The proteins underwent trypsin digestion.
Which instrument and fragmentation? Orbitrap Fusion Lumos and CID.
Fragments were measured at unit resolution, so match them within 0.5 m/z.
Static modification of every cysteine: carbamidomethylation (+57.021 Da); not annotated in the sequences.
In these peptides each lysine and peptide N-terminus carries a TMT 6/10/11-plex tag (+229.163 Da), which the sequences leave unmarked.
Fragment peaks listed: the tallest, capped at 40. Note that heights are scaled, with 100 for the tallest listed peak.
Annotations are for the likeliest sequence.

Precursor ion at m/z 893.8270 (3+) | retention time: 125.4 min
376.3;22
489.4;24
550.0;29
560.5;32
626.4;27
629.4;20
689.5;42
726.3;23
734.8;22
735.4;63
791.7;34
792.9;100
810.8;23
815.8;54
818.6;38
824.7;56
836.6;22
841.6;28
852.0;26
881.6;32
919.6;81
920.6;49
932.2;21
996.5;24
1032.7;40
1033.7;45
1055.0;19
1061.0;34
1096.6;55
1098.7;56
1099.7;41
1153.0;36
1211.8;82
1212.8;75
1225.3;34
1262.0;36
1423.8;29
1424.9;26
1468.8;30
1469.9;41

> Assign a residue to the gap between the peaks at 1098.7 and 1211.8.
The step is 113.1; leucine or isoleucine (L/I) has residue mass 113.1 and matches it.

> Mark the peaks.
376.3 y1 +K
489.4 y2 +L
560.5 y3 +A
689.5 y4 +E
818.6 y5 +E
919.6 y6 +T
1032.7 y7 +L
1468.8 y11
735.4 y11^2
791.7 y12^2 +L
626.4 b4
841.6 b6 +SQ
1098.7 b8 +QE
550.0 b8^2
1211.8 b9 +L
1423.8 b11 +PD
824.7 b13^2 +SH
1061.0 b17^2
1153.0 b19^2 +AL
920.6 y6 M+1
1099.7 b8 M+1
1212.8 b9 M+1
1424.9 b11 M+1

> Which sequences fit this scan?
#1 PSVISQQELPDSHLTEEALK (confidence 99%)